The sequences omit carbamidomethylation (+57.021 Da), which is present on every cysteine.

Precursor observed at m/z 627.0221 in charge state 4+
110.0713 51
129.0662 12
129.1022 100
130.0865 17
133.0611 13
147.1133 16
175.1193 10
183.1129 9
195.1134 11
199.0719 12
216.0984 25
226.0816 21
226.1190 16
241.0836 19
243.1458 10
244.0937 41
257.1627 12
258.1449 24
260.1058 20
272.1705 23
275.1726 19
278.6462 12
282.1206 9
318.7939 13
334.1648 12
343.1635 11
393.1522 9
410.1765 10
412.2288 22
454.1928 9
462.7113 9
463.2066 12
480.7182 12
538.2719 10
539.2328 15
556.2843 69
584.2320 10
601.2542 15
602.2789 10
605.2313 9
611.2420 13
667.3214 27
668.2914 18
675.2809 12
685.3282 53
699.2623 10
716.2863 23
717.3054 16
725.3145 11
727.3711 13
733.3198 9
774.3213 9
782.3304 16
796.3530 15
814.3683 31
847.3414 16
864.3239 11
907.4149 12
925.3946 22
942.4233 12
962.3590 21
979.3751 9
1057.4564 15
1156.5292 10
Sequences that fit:
- NENKDDMDKMQVDQEEGSHQK	confident
Modified residues: none
Theoretical neutral mass: 2504.0544 Da
Precursor mass error: +2.0 ppm
Matched intensity: 75%
Cleavages seen: 15 of 20
From protein: Heat shock 70 kDa protein 4L (HSPA4L, G1U0U5)
Position in protein: 685-705
Protein's organism: Oryctolagus cuniculus
Residues whose order the peaks leave open: N1-E2, N3-D5, K9-M10, G17-S18
Peaks accounted for:
* 110.07 = H immonium
* 129.10 = y1-H2O+
* 130.09 = y1-NH3+
* 147.11 = y1+
* 216.10 = a2+
* 226.08 = b2-H2O+
* 243.15 = int(NK)
* 244.09 = b2+
* 257.16 = y2-H2O+
* 258.14 = y2-NH3+
* 260.11 = int(MQ)
* 275.17 = y2+
* 278.65 = y5++
* 282.12 = int(GSH)
* 334.16 = y6-H2O++
* 343.16 = y6++
* 410.18 = int(GSHQ)
* 412.23 = y3+
* 462.71 = y8-H2O++
* 463.21 = y8-NH3++
* 538.27 = y5-H2O+
* 556.28 = y5+
* 584.23 = b5-NH3+
* 601.25 = b5+
* 611.24 = b10++
* 667.32 = y6-H2O+
* 668.29 = y6-NH3+
* 675.28 = b11++
* 685.33 = y6+
* 699.26 = b6-NH3+
* 716.29 = b6+
* 782.33 = b13++
* 796.35 = y7-H2O+
* 814.37 = y7+
* 847.34 = b7+
* 925.39 = y8-NH3+
* 942.42 = y8+
* 962.36 = b8+
* 1057.46 = y9+
* 1156.53 = y10+

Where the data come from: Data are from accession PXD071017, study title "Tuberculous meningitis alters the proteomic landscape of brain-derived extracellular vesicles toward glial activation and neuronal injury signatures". The sample was taken from Oryctolagus cuniculus. Conditions of this sample: material: brain-derived extracellular vesicles. The peptides result from digestion with trypsin. Instrument | Orbitrap Exploris 240.